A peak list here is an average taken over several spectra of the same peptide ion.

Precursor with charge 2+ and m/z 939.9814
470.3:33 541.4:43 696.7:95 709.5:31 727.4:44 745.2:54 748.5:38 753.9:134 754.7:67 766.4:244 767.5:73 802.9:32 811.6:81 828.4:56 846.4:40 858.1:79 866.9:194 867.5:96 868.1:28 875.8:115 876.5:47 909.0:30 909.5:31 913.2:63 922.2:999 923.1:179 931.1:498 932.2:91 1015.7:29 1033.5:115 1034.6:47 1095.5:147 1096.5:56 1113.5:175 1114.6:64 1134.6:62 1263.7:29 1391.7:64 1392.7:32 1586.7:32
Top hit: EKDDKETPAVPKHEQK
Match confidence: 99%
Mods: none
Theoretical neutral mass: 1877.9483 Da
Bonds covered: 9 of 15
Organism: Rattus norvegicus
Annotation:
541.4 → y4
696.7 → y12++
727.4 → b6-H2O
745.2 → b6
748.5 → y6-H2O
753.9 → y13++
766.4 → y6
767.5 → y6 13C
811.6 → y14++
828.4 → b7-H2O
846.4 → b7
866.9 → b15++ or y15-H2O++
875.8 → y15++
931.1 → precursor-H2O++
1033.5 → y9
1034.6 → y9 13C
1095.5 → b10-H2O
1113.5 → b10
1114.6 → b10 13C
1134.6 → y10
1263.7 → y11
1391.7 → y12
1392.7 → y12 13C
1586.7 → b14-H2O

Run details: Taxonomy: Rattus norvegicus. Note that fragmentation was by CID. Expect fragment mass errors of up to 0.5 m/z.